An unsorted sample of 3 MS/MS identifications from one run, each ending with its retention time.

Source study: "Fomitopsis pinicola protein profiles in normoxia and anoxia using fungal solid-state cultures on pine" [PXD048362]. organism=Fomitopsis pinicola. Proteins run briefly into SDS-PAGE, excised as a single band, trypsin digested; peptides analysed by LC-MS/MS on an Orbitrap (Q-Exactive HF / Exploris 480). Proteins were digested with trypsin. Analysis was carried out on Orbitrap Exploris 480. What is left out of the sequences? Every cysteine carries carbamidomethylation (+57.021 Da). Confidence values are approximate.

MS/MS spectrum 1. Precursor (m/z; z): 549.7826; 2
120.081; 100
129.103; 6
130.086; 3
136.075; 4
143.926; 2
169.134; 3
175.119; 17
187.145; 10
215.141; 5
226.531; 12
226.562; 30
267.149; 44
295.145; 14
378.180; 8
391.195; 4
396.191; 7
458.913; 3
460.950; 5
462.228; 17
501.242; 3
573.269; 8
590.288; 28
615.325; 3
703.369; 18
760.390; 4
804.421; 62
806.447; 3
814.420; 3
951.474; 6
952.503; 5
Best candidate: FFTLQATDR [near certain]
Peak identities: 120.08 -> imm(F); 804.42 -> y7; 267.15 -> a2; 590.29 -> y5; 703.37 -> y6; 175.12 -> y1; 462.23 -> y4; 295.15 -> b2; 573.27 -> y5-NH3; 378.18 -> b3-H2O; 396.19 -> b3; 951.47 -> y8; 391.20 -> y3
Eluted at 53.2 min

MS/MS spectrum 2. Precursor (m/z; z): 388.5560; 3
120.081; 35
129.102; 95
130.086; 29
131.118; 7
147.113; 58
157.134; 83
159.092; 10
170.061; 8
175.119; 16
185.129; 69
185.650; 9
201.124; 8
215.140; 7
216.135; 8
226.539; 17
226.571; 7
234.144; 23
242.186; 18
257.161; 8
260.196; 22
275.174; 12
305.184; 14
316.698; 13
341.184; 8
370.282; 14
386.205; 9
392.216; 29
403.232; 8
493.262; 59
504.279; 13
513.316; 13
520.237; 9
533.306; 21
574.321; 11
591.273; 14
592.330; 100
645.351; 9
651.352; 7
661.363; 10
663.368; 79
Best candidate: RKIDFTQGAK [near certain]
Peak identities: 129.10 -> y1-H2O; 147.11 -> y1; 120.08 -> imm(F); 130.09 -> y1-NH3; 504.28 -> y5; 513.32 -> b4; 275.17 -> y3; 386.21 -> y4-NH3; 403.23 -> y4; 257.16 -> b4++; 201.12 -> y2-NH3; 651.35 -> y6
Probable second peptide in the scan: LAVTSASK, 2+, precursor 388.73. Ions: 185.13 -> b2; 234.14 -> y2; 305.18 -> y3; 392.22 -> y4; 493.26 -> y5; 592.33 -> y6; 663.37 -> y7
Eluted at 13.8 min

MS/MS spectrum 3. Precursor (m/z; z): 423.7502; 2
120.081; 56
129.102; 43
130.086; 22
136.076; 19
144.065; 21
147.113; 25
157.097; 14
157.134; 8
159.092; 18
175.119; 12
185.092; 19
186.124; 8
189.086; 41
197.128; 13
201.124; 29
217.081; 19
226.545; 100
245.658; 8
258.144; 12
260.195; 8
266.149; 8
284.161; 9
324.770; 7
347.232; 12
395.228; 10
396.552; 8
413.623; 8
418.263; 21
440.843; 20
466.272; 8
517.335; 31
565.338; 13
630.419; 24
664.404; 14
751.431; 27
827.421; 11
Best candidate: DTLVASLK [near certain]
Peak identities: 129.10 -> y1-H2O; 189.09 -> a2; 517.34 -> y5; 201.12 -> y4-NH3++; 147.11 -> y1; 630.42 -> y6; 130.09 -> y1-NH3; 418.26 -> y4; 217.08 -> b2; 258.14 -> internal VAS; 347.23 -> y3; 260.20 -> y2
Eluted at 41.6 min